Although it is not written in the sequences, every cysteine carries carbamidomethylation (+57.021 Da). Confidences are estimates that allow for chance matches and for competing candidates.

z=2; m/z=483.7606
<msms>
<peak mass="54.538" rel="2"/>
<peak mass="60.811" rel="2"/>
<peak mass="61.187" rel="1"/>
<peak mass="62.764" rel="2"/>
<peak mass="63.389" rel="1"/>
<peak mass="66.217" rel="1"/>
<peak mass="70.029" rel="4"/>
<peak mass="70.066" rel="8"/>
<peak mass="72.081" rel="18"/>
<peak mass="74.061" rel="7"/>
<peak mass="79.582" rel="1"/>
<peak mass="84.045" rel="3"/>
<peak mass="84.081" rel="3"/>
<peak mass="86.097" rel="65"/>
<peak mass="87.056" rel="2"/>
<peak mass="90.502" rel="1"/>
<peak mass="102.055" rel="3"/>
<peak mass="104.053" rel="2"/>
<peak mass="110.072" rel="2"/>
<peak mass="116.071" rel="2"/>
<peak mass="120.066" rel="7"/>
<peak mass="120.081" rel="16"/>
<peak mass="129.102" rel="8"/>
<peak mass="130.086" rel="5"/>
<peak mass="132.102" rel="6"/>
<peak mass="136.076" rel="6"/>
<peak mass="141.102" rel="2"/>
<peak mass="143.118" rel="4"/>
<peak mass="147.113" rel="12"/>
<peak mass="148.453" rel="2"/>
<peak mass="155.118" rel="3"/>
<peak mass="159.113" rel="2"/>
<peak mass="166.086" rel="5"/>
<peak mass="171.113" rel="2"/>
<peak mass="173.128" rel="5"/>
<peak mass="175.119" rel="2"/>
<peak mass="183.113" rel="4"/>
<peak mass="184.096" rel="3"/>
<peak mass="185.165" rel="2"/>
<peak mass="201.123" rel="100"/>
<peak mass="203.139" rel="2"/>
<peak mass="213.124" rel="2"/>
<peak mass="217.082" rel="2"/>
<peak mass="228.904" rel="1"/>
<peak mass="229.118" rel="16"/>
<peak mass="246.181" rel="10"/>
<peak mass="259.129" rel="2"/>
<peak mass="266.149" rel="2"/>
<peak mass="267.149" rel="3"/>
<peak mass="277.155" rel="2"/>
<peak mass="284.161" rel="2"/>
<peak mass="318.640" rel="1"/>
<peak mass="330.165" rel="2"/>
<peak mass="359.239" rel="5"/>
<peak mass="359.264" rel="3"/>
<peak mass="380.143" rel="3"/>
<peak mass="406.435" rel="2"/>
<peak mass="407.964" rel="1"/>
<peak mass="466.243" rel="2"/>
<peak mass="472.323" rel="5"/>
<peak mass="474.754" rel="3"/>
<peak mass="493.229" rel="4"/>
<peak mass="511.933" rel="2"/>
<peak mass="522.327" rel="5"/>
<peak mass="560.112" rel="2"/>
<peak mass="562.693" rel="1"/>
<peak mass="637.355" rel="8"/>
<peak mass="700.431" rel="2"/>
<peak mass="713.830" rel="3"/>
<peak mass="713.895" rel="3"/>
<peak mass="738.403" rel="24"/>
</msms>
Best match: DLTDYLVK [99%]
Molecular formula: C44H71N9O15
Bond coverage: 6 of 7
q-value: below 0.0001
Protein match: Actin (CNAG_00483, P48465)
Residues: 184-191
Organism: Cryptococcus neoformans
Measured neutral mass: 965.507 Da
Marked peaks: 72.08 = imm. V; 74.06 = imm. T; 84.08 = imm. K-NH3; 86.10 = imm. L/I; 129.10 = y1-H2O; 130.09 = y1-NH3; 136.08 = imm. Y; 147.11 = y1; 201.12 = a2; 217.08 = int(TD); 229.12 = b2; 246.18 = y2; 277.16 = int(YL); 330.17 = b3; 359.26 = y3; 380.14 = int(TDY); 474.75 = precursor-H2O^2+; 493.23 = int(LTDY); 522.33 = y4; 637.36 = y5; 738.40 = y6

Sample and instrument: The sample is from Cryptococcus neoformans VNI. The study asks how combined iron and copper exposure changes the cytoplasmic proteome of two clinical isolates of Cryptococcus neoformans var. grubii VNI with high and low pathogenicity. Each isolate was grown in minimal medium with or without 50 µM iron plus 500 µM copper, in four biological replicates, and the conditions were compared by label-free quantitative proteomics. The sample: strain: clinical isolate 2807 (VNI); material: cytoplasmic protein extract of yeast cells; medium: minimal medium. Cleavage enzyme: trypsin. The instrument used was Q Exactive HF.